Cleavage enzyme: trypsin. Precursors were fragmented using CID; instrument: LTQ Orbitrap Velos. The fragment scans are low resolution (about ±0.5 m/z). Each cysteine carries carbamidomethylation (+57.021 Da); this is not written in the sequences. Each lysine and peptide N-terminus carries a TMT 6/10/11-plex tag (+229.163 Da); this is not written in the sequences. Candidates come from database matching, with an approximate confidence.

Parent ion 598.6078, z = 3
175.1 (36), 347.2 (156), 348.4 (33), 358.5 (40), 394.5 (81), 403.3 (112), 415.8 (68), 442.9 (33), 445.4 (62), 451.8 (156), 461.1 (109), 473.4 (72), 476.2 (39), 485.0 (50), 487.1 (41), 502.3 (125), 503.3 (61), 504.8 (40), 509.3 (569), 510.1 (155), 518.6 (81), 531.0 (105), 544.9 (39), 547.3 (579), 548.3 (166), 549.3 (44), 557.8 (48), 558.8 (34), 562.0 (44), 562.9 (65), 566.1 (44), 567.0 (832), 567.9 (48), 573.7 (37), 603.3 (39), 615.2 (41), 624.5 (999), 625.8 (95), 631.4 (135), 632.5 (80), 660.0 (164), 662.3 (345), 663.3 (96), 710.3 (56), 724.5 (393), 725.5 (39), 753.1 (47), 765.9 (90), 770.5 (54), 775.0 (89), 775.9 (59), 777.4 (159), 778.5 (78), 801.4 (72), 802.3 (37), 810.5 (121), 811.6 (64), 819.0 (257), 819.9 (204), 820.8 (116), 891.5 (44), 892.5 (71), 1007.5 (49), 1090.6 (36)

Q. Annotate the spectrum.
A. 175.1 (y1+); 347.2 (y3+); 476.2 (y4+); 547.3 (y5+); 662.3 (y6+); 777.4 (y7+); 892.5 (y8+); 1007.5 (y9+); 502.3 (b4+); 631.4 (b5+); 394.5 (b6++); 451.8 (b7++); 509.3 (b8++); 567.0 (b9++); 624.5 (b10++); 660.0 (b11++); 724.5 (b12++); 775.0 (b13++); 810.5 (b14++); 770.5 (b6-NH3+); 765.9 (b13-H2O++); 801.4 (b14-H2O++); 603.3 (a5+); 548.3 (y5+ iso1); 663.3 (y6+ iso1); 778.5 (y7+ iso1)

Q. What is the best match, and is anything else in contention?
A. GASGERDDDDAETAR
Confidence: 99%

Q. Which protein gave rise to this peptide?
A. UMP/CMP kinase (PECAL_5P09200, A0A8J2X5M5), residues 156 to 170.